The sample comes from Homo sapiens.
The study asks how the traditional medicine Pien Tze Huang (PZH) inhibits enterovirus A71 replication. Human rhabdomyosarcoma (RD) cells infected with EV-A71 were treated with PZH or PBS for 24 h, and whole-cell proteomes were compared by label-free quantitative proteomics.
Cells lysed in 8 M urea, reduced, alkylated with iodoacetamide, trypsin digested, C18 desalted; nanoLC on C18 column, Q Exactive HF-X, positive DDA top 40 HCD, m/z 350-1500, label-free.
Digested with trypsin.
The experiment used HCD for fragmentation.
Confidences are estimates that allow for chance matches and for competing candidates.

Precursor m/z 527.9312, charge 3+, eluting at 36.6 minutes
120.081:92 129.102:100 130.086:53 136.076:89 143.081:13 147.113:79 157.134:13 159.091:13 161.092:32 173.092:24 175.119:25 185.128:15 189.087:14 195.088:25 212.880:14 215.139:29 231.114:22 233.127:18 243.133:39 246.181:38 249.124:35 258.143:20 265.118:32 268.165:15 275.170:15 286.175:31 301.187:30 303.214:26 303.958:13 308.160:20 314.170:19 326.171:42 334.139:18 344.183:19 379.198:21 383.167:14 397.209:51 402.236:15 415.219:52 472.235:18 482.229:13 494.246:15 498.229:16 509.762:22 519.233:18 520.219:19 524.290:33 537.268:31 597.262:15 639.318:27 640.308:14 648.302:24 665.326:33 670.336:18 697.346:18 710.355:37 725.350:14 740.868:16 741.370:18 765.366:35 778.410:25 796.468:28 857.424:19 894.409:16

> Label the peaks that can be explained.
  129.102 y1-H2O
  120.081 imm(F)
  147.113 y1
  130.086 y1-NH3
  246.181 y2
  710.355 y6
  524.290 y4
  161.092 a2
  639.318 y5
  857.424 y7
  697.346 y12++
  334.139 internal FAD
  741.370 y13++ isotope
  472.235 b9++
  740.868 y13++
  597.262 b6
  494.246 y13+++
  383.167 b4
  189.087 b2
  725.350 b7
  482.229 b5

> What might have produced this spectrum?
TSGHVDKFADFMVK
Assignment confidence: 99%
Could also be: none